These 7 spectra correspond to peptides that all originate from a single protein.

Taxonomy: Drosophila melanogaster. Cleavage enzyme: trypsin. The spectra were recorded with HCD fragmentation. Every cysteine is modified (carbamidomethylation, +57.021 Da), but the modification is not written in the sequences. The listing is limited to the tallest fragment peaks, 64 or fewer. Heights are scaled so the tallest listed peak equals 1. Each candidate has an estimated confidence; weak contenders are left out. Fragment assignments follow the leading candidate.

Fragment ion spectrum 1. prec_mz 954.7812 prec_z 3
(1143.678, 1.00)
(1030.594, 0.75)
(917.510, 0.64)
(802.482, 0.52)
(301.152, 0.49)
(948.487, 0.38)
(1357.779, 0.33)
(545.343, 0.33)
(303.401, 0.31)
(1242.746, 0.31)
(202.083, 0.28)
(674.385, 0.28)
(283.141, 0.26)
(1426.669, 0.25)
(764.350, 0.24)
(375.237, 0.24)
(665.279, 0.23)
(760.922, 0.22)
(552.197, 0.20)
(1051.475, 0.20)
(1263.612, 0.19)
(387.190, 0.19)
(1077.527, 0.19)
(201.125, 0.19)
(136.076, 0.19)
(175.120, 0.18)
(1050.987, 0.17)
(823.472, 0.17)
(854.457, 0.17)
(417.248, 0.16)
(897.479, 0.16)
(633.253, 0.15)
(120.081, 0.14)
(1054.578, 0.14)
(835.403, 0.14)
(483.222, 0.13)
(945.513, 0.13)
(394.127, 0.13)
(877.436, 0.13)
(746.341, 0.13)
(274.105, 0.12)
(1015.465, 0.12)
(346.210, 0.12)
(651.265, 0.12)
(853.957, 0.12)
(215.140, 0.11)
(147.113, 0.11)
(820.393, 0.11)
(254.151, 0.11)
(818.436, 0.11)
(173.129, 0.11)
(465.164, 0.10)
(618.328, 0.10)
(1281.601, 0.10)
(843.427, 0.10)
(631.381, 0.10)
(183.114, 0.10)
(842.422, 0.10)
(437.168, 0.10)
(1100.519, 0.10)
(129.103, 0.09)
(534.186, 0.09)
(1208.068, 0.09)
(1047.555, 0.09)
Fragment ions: imm F 120.081; y1-H2O 129.103; imm Y 136.076; y1 147.113; b2 202.083; b3-H2O 283.141; b3 301.152; y5 631.381; y14++ 820.393; y8 948.487; y18++ 1015.465; y19++ 1050.987; y9 1077.527; y20++ 1100.519; y22++ 1208.068; y10 1263.612; y23++ 1281.601; y11 1426.669
ID: NSVFTNVASTSDGGVYWEGMEKDQLK
Estimated confidence: confident
Other possibilities: nothing close

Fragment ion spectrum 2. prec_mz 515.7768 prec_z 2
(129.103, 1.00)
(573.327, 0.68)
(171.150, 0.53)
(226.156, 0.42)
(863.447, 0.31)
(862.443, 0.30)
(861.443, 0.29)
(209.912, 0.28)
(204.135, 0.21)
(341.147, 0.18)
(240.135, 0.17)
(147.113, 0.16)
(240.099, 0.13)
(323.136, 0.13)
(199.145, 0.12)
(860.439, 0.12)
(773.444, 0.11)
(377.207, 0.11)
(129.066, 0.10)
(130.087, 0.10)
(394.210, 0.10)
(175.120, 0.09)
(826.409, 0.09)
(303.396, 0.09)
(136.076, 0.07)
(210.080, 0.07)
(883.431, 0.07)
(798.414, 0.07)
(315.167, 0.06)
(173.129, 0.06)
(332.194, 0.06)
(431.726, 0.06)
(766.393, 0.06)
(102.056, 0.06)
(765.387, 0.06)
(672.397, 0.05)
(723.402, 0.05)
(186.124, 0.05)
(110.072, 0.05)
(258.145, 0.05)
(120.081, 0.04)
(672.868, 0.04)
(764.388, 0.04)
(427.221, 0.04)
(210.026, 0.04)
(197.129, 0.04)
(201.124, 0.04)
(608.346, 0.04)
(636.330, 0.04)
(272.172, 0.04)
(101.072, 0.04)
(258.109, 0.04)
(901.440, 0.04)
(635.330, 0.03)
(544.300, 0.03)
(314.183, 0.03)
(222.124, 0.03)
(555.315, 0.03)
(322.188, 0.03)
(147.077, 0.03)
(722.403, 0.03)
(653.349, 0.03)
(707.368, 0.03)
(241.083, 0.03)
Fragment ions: imm Q 101.072; a1 102.056; y1-H2O 129.103; y1-NH3 130.087; y1 147.113; b2-H2O 240.099; b2-NH3 241.083; b2 258.109; y2-H2O 258.145; b3-H2O 341.147; y3 377.207; PVTE internal 427.221; y5-H2O 555.315; y5 573.327; y6 672.397; y7 773.444
ID: EQTVPVTEK
Estimated confidence: confident
Other possibilities: nothing close

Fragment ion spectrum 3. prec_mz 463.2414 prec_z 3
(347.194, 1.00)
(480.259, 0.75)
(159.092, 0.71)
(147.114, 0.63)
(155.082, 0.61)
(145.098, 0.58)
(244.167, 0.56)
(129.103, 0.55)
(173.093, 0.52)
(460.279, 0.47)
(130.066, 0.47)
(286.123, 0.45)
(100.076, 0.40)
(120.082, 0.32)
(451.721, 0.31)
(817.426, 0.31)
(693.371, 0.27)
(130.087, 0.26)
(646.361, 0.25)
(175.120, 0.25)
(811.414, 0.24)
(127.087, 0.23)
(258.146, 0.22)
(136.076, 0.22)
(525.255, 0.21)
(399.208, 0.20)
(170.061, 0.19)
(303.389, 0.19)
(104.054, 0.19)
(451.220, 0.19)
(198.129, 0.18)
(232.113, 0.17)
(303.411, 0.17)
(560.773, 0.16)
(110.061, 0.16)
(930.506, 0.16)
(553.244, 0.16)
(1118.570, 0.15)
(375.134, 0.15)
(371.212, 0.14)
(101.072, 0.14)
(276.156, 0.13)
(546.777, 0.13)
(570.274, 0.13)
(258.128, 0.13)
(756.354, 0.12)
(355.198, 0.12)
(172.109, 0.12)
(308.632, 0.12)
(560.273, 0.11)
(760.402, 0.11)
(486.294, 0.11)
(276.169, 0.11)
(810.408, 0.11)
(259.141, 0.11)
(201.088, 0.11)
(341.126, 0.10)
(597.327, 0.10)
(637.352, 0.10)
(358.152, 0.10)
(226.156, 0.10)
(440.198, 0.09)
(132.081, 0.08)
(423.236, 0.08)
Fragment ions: imm M 104.054; y1-H2O 129.103; y1-NH3 130.087; a2 145.098; y1 147.114; b2-H2O 155.082; imm W 159.092; b2 173.093; AE internal 201.088; y2-H2O 258.146; y2 276.156; PGM internal 286.123; y3 347.194; GNW internal 358.152; WIA internal 371.212; PGML internal 399.208; b5-H2O 440.198; y4 460.279; PGMLGN internal 570.274; y5 646.361; y6 760.402; y7 817.426; y8 930.506; y10 1118.570
ID: ATPGMLGNWIAEK
Estimated confidence: confident
Other possibilities: nothing close
Probable second peptide in the scan: CVDWMGGVGFTR [z=3] - y1 175.120; y2 276.169; b3 375.134; y3 423.236; y4 480.259; y7 693.371

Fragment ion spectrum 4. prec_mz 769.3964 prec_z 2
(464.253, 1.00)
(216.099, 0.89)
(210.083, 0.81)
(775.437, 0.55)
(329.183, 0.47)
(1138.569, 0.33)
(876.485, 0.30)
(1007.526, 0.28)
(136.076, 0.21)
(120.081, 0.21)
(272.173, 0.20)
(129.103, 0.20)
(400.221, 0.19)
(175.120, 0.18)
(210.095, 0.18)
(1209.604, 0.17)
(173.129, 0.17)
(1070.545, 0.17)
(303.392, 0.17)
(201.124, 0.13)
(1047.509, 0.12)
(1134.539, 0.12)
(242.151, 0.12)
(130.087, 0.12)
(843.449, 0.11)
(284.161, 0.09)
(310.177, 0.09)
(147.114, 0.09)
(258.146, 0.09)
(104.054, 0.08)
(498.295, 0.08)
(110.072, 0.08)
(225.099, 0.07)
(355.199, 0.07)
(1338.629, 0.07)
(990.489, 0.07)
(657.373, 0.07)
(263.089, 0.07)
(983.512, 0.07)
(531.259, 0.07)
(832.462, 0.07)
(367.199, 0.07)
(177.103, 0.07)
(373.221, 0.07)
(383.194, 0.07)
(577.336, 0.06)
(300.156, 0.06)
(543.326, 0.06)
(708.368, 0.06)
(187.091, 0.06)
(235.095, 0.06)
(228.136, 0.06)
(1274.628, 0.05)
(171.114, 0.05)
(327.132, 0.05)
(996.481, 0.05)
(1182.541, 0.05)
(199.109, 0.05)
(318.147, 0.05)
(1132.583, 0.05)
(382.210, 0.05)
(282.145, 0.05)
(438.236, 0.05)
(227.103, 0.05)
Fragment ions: imm M 104.054; y1-H2O 129.103; y1-NH3 130.087; imm Y 136.076; y1 147.114; TP-CO internal 171.114; TP internal 199.109; b2 216.099; NL internal 228.136; MM-CO internal 235.095; MM internal 263.089; TPT-H2O internal 282.145; TPT internal 300.156; y2 310.177; PGY internal 318.147; b3 329.183; y3 367.199; b4-H2O 382.210; b4-NH3 383.194; b4 400.221; y4 464.253; b5 531.259; y5 577.336; y7 775.437; y8 876.485; y9 1007.526; y10 1138.569; y11 1209.604
ID: TNLAMMTPTLPGYK
Estimated confidence: confident
Other possibilities: nothing close

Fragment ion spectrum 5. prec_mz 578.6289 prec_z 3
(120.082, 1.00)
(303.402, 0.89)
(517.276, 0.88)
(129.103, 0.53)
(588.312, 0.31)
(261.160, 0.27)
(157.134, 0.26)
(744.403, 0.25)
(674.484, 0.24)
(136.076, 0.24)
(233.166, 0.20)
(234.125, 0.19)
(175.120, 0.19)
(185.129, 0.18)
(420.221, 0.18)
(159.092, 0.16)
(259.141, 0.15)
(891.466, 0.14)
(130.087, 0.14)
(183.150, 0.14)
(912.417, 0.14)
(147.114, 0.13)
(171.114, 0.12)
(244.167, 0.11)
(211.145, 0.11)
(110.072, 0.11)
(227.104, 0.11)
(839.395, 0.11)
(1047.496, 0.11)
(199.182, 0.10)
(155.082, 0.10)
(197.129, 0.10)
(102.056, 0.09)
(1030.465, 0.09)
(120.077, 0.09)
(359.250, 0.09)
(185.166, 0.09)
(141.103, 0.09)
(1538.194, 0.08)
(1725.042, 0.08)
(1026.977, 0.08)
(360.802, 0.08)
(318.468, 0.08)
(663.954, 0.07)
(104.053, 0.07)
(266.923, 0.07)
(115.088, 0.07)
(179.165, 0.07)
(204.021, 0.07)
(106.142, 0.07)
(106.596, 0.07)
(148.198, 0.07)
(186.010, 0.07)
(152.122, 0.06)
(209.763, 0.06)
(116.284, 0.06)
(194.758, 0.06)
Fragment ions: imm E 102.056; imm F 120.082; a2 157.134; y1 175.120; b2 185.129; y5++ 259.141; y4 420.221; y5 517.276; y6 588.312; y8 744.403; y9 891.466; b10-NH3 1030.465; b10 1047.496
ID: AINPENGFFGVAPGTSR
Estimated confidence: confident
Other possibilities: nothing close

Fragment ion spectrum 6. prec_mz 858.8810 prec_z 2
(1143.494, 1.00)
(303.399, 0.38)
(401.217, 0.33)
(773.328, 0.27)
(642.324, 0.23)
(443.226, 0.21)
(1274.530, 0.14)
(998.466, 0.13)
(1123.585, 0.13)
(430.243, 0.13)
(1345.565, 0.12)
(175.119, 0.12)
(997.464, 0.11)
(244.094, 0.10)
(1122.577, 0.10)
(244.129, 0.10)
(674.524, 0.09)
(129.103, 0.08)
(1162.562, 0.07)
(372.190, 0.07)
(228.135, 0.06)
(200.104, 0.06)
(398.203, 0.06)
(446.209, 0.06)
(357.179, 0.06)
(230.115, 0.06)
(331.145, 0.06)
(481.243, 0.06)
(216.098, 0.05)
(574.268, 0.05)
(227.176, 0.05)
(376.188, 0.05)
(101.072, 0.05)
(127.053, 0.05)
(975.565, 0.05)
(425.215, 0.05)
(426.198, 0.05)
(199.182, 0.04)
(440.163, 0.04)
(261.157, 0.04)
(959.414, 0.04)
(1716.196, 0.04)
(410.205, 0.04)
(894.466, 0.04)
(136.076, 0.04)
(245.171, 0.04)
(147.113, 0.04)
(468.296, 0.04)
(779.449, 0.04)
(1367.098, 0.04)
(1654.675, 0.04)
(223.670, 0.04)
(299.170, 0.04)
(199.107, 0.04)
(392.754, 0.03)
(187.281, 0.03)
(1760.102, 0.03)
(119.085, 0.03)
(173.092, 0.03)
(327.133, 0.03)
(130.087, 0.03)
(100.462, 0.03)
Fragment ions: imm Q 101.072; b2-H2O 127.053; y1 175.119; QA internal 200.104; VQ internal 228.135; b3 244.129; VQA internal 299.170; QAM internal 331.145; b4 372.190; y3 401.217; b5-H2O 425.215; b5-NH3 426.198; b5 443.226; b6 574.268; y6 773.328; y7 959.414; y9 1143.494; y10 1274.530; y11 1345.565
ID: SGVQAMPSWPCDPER
Estimated confidence: confident
Other possibilities: nothing close

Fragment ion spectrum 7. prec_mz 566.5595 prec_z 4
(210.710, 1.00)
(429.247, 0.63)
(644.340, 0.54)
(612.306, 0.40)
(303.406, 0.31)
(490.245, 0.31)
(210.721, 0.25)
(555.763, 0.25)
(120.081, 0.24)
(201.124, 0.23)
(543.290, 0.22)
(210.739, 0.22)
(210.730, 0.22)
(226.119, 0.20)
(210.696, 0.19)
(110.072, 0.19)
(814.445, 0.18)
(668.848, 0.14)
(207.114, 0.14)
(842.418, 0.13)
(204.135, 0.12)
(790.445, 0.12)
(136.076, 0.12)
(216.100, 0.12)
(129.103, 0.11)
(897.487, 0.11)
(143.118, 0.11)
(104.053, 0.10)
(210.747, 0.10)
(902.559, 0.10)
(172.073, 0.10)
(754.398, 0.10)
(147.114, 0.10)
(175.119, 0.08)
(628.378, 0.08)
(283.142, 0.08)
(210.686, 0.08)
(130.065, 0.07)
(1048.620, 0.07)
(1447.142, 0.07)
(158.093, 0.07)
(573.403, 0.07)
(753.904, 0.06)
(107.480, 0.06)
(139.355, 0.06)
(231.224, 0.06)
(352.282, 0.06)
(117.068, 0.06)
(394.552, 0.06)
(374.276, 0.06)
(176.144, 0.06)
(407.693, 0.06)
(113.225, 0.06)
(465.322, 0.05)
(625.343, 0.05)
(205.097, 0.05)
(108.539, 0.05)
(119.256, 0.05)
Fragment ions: imm M 104.053; imm H 110.072; y1-H2O 129.103; y1 147.114; y2 204.135; PQG internal 283.142; y4 429.247; b8++ 490.245; y5 543.290; b9++ 555.763; b10++ 612.306; y6 644.340; b11++ 668.848; b13++ 753.904; y8 814.445; b7 842.418
ID: REGWLAEHMLILGITNPQGK
Estimated confidence: confident
Other possibilities: nothing close

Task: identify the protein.
Phosphoenolpyruvate carboxykinase [GTP] (Pepck2, Q7JXB5).

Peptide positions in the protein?
EQTVPVTEK (116-124), ATPGMLGNWIAEK (125-137), SGVQAMPSWPCDPER (220-234), REGWLAEHMLILGITNPQGK (275-294), TNLAMMTPTLPGYK (309-322), AINPENGFFGVAPGTSR (343-359), NSVFTNVASTSDGGVYWEGMEKDQLK (372-397).

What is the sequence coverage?
114 of 638 amino acid residues (18%).